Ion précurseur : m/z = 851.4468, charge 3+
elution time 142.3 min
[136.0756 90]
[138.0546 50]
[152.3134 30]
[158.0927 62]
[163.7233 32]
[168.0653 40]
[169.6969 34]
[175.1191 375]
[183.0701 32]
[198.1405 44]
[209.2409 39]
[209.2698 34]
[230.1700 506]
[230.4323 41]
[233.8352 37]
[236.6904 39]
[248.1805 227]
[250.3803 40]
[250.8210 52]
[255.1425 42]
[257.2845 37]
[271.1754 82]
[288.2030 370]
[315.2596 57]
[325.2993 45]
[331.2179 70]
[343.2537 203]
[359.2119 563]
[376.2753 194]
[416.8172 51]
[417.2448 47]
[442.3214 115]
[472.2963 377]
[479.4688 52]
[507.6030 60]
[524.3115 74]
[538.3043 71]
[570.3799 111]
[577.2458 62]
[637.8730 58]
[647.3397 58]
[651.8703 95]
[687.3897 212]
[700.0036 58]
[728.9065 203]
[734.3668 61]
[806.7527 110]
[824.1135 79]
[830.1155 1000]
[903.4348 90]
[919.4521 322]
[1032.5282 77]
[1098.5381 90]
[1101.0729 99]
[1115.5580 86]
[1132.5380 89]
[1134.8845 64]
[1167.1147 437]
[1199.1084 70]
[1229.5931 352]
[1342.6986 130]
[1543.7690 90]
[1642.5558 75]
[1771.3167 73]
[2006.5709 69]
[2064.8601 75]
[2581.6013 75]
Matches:
- [+229.1629]-LVQYRGEVQAM[+15.9949]LGQSTEELR [high]
Modified residues: a TMT 6/10/11-plex tag on the N-terminus and oxidation on M11
Calculated mass: 2551.3267 Da
Precursor error: -3.2 ppm
Cleavages seen: 13 of 19
Organism: Homo sapiens
Annotation:
175.1191 → y1
288.2030 → y2
417.2448 → y3
647.3397 → y5
734.3668 → y6
919.4521 → y8
1032.5282 → y9
343.2537 → b1
442.3214 → b2
570.3799 → b3
538.3043 → b7^2
651.8703 → b9^2
687.3897 → b10^2
158.0927 → y1-17
271.1754 → y2-17
315.2596 → a1
830.1155 → p-64^3
136.0756 → Y immonium
230.1700 → cleaved tag

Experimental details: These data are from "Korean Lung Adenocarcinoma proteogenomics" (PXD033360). Species of origin: Homo sapiens. Sample conditions: material: lung tissue; clinical group: never-smoker lung adenocarcinoma without EGFR or ALK alteration; extract: tryptic peptides, high-pH reversed-phase fraction, global proteome; fraction: 17. Enzymatic digestion was performed using trypsin. Acquired on Q Exactive with HCD.